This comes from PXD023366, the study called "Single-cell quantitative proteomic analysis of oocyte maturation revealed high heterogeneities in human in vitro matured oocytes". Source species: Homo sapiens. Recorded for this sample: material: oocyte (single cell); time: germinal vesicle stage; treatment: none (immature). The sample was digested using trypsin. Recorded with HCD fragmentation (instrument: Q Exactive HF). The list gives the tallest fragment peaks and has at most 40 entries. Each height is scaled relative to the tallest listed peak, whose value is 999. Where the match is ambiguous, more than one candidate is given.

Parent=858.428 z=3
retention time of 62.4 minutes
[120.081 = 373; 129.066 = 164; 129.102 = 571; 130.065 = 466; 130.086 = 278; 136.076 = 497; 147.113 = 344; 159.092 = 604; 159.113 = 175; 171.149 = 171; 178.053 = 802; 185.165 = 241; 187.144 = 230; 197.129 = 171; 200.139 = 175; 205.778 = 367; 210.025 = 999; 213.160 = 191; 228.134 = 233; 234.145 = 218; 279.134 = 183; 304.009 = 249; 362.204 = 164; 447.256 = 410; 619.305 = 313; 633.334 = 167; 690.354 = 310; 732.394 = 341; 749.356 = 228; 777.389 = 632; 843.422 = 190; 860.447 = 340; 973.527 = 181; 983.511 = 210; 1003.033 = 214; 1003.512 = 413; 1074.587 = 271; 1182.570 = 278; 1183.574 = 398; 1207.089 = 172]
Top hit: (ac)-SKDALNLAQMQEQTLQLEQQSK - 0.90
Modified residues: acetylation on the N-terminus; Calculated monoisotopic mass: 2572.2803 Da; Share of listed intensity explained: 26%; Bonds covered: 9 of 21; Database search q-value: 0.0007; Precursor neutral mass: 2572.262 Da; Order taken from the database: S1-Q9, M10-Q13, E18-Q19
Marked peaks: 129.102: y(1)-18, 130.086: y(1)-17, 147.113: y(1), 234.145: y(2), 362.204: y(3), 619.305: y(5), 732.394: y(6), 843.422: y(7)-17, 860.447: y(7), 973.527: y(8), 983.511: b(9), 1074.587: y(9)